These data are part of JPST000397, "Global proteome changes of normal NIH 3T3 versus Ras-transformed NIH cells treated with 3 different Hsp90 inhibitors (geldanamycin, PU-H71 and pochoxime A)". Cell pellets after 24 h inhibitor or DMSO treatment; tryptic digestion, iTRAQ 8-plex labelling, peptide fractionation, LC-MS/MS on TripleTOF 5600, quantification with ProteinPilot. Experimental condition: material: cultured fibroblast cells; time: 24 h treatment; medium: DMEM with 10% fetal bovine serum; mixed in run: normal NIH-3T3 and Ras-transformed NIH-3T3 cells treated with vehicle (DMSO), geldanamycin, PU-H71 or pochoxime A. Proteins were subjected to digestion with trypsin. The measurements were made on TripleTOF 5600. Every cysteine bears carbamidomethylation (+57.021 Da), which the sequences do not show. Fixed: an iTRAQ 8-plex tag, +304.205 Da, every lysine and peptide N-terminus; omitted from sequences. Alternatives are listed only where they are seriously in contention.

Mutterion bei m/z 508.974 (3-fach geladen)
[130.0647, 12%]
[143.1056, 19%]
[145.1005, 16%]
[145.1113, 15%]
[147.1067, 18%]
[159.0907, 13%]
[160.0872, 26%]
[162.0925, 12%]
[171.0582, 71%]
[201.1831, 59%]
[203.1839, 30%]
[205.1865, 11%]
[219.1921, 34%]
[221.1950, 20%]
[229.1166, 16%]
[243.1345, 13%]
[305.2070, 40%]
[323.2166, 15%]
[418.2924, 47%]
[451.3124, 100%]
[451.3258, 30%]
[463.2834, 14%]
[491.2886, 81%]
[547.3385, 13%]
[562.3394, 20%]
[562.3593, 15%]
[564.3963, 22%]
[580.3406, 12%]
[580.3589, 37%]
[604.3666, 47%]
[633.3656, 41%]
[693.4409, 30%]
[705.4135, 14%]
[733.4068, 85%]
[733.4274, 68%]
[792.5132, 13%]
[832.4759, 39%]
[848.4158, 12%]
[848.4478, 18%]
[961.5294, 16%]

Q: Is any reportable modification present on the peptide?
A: No, there is none to report.

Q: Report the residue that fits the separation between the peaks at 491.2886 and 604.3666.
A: It works out to 113.0780, which fits leucine or isoleucine (L/I) (residue mass 113.0841).

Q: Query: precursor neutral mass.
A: 1523.900 Da, obtained as 3 × (m/z − 1.00728).

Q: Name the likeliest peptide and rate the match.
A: {"WLEVLEK": "very high, 99%"}

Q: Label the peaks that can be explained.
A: 451.31 is y1, 580.36 is y2, 693.44 is y3, 792.51 is y4, 491.29 is b1, 604.37 is b2, 733.43 is b3, 832.48 is b4, 562.36 is y2-H2O, 705.41 is a3, 159.09 is W immonium

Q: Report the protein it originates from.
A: Golgi-associated PDZ and coiled-coil motif-containing protein (Gopc, Q8BH60), residues 34 to 40.

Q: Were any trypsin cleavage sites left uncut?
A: No missed cleavages.

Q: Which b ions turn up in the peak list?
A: b1, b2, b3 and b4.